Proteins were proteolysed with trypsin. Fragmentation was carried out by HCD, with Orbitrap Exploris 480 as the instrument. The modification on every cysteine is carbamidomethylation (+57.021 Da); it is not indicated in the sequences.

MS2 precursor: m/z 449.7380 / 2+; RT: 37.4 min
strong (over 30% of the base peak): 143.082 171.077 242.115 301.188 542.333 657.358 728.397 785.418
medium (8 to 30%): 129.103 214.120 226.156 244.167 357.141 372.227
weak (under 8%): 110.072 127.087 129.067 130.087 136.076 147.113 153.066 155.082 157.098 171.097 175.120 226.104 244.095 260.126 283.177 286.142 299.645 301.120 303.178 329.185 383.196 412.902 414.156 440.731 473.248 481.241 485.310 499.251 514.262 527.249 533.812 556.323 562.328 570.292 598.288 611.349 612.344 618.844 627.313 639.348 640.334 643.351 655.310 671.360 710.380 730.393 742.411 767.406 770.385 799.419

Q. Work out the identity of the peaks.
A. y7 = 657.358, y6 = 542.333, y3 = 301.188, b3 = 242.115, y4 = 372.227, y2 = 244.167, b4 = 357.141, y1-H2O = 129.103, y2-H2O = 226.156, a3 = 214.120, b2 = 155.082, y1 = 147.113, y7²⁺ = 329.185, y5 = 485.310, y7-NH3 = 640.334, b6 = 527.249, b8 = 655.310, y3-H2O = 283.177, parent-H2O²⁺ = 440.731, a2 = 127.087, a6 = 499.251, y7-H2O = 639.348, y1-NH3 = 130.087, a8 = 627.313, int. AG = 129.067, int. DGI = 286.142, a7 = 570.292, b7 = 598.288

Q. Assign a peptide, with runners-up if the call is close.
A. PGSDGIAGPK (confidence 0.99)

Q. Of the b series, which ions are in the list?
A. b2, b3, b4, b6, b7 and b8.